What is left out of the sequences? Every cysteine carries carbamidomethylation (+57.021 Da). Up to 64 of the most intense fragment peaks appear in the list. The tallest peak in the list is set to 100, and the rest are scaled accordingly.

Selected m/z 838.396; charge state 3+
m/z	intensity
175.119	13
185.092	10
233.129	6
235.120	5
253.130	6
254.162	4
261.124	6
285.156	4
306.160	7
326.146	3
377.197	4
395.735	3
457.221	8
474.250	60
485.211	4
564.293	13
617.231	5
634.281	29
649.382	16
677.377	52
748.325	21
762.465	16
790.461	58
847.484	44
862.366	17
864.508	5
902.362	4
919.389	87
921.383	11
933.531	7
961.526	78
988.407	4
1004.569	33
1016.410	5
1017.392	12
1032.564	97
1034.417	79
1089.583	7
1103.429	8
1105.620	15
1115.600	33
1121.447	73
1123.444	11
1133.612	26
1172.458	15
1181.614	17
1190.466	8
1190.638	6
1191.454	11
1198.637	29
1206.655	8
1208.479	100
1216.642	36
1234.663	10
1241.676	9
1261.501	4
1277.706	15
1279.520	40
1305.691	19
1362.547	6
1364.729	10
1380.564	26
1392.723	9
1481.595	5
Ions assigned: 175.12 = y1 +R | 306.16 = y2 +M | 377.20 = y3 +A | 474.25 = y4 +P | 634.28 = y5 +C | 748.33 = y6 +N | 862.37 = y7 +N | 919.39 = y8 +G | 1034.42 = y9 +D | 1121.45 = y10 +S | 1208.48 = y11 +S | 1279.52 = y12 +A | 1380.56 = y13 +T | 254.16 = b2 +RP | 564.29 = b4 +YF | 677.38 = b5 +I | 790.46 = b6 +I | 395.74 = b6^2 | 847.48 = b7 +G | 961.53 = b8 +N | 1032.56 = b9 +A | 1133.61 = b10 +T | 1234.66 = b11 +T | 1305.69 = b12 +A | 1392.72 = b13 +S | 457.22 = y4-17 | 902.36 = y8-17 | 1016.41 = y9-18 | 1017.39 = y9-17 | 1103.43 = y10-18 | 1190.47 = y11-18 | 1191.45 = y11-17 | 1261.50 = y12-18 | 1362.55 = y13-18 | 1115.60 = b10-18 | 1216.64 = b11-18 | 649.38 = a5 | 762.47 = a6 | 933.53 = a8 | 1004.57 = a9 | 1105.62 = a10 | 1277.71 = a12 | 1364.73 = a13 | 233.13 = internal PY-28 | 261.12 = internal PY | 285.16 = internal IGN
Top candidate: RPYFIIGNATTASSDGNNCPAMR
ID confidence: almost certain, 99%
Modifications: only the fixed ones
Chemical formula: C105H165N33O35S2
Calculated monoisotopic mass: 2512.1587 Da
Explained intensity: 89%
Backbone bonds with an ion: 20 of 22
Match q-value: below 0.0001
Protein: Lipoprotein (FUT82_13940, A0A0B7GWM5)
Position in protein: 151-173
Neutral mass: 2512.166 Da
Order taken from the database: R1-P2, Y3-F4

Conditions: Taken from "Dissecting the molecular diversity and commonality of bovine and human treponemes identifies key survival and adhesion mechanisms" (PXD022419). Proteins were digested with trypsin. For these measurements the instrument was Q Exactive.